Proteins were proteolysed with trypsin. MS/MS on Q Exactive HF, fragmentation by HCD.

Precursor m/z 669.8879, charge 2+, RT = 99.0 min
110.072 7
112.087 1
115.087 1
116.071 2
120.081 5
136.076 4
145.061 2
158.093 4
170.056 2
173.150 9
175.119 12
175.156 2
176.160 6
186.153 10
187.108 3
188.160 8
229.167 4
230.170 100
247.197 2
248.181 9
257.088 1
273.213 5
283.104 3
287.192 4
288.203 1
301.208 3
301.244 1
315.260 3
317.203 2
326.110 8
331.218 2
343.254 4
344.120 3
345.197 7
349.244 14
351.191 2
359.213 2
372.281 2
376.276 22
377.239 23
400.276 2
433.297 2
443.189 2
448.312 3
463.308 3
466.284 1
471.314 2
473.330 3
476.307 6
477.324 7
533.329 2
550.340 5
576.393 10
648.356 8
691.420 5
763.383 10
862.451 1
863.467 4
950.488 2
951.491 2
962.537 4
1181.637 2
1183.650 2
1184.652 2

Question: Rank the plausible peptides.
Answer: (+229.16)-FVGDDVTK(+229.16)
Assignment confidence: confident
Other possibilities: none found

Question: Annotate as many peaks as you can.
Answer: 376.28 y1 +K(+229.16), 477.32 y2 +T, 576.39 y3 +V, 691.42 y4 +D, 863.47 y6 +GD, 962.54 y7 +V, 377.24 b1 +(+229.16)-F, 476.31 b2 +V, 533.33 b3 +G, 648.36 b4 +D, 763.38 b5 +D, 862.45 b6 +V, 349.24 a1, 448.31 a2, 120.08 imm F, 230.17 cleaved tag

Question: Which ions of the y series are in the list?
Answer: y1, y2, y3, y4, y6 and y7.